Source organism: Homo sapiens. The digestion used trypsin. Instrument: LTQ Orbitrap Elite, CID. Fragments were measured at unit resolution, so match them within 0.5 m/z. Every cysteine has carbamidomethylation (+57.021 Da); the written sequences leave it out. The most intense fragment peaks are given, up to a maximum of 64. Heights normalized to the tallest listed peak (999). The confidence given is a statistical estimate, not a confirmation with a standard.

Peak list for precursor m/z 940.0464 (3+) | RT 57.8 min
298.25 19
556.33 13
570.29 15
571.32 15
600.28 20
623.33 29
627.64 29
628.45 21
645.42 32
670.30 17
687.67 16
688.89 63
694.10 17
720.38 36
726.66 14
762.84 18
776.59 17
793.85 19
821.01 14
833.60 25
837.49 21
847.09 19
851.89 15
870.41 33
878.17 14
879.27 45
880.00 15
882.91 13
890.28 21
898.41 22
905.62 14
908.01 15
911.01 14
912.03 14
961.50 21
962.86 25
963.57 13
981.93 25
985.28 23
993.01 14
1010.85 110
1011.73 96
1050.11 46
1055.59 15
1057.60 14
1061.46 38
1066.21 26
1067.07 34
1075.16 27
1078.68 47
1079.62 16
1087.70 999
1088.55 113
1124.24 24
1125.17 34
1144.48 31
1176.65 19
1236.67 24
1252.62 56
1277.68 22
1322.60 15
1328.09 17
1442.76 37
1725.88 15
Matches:
* SCVNAIPDQCSPLPCNEDGYM[Oxidation]SCK, 90%
PTMs: oxidation on M21 | Monoisotopic mass: 2817.1173 Da | Backbone bonds with an ion: 5 of 23 | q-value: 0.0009 | From protein: Vitamin K-dependent protein S (PROS1, P07225) | Position in protein: 112-135 | Protein's organism: Homo sapiens
Assignments: 688.89 (y11²⁺), 837.49 (y14²⁺), 1087.70 (y18²⁺), 1236.67 (y21²⁺), 645.42 (b6), 985.28 (b9), 1442.76 (b13), 898.41 (b16-H2O²⁺), 962.86 (b17-H2O²⁺)